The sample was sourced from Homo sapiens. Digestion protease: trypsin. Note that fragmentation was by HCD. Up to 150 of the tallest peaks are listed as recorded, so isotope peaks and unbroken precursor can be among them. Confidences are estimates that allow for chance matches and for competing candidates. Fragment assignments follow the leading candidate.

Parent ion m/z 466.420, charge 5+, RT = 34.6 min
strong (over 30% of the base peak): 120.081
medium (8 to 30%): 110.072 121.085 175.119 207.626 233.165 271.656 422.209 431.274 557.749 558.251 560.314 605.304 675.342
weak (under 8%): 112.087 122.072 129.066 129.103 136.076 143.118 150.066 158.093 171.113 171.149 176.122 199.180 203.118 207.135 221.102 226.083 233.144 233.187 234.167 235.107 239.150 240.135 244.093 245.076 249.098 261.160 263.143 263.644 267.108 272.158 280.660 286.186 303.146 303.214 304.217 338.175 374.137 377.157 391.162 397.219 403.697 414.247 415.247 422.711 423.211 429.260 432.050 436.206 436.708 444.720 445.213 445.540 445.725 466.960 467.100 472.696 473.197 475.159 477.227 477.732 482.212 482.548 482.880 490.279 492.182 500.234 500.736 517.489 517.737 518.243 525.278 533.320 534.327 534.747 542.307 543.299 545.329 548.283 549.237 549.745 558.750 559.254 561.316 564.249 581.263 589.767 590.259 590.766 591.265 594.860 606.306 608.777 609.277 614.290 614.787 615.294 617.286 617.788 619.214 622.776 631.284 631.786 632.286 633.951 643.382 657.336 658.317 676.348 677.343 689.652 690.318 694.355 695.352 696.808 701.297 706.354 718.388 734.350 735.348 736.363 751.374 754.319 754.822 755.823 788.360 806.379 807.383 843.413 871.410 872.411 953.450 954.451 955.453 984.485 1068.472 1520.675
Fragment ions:
110.07	immonium H
112.09	immonium R-17
120.08	immonium F
121.09	immonium F iso1
136.08	immonium Y
143.12	internal LG-28
158.09	y1-17
171.11	internal LG
175.12	y1
176.12	y1 iso1
207.63	y3-17^2
233.17	a2
234.17	a2 iso1
245.08	internal DE
249.10	internal EH-18
261.16	b2
267.11	internal EH
271.66	y4-18^2
272.16	y4-18^2 iso1
280.66	y4^2
286.19	y2-17
303.21	y2
304.22	y2 iso1
338.18	y5^2
403.70	y6^2
414.25	y3-17
415.25	y3-17 iso1
477.23	y7^2
477.73	y7^2 iso1
490.28	internal GLYR
534.75	y8^2
542.31	y4-18
548.28	internal LYRD
560.31	y4
561.32	y4 iso1
590.26	b14^3
657.34	y5-18
658.32	y5-17
675.34	y5
676.35	y5 iso1
806.38	y6
807.38	y6 iso1
953.45	y7
954.45	y7 iso1
955.45	y7 iso2
1068.47	y8
Call: FLGLYRDEHQ[+0.9840]DFMDEQKR (confidence 95%)
Molecular formula: C102H150N28O33S
Explained intensity: 50%
Cleavages seen: 8 of 17
Protein match: Small ribosomal subunit protein mS33 (MRPS33, Q9Y291)
Protein positions: 67-84
Species: Homo sapiens
Stretches of unproven order: F1-L2, G3-Q10, E15-Q16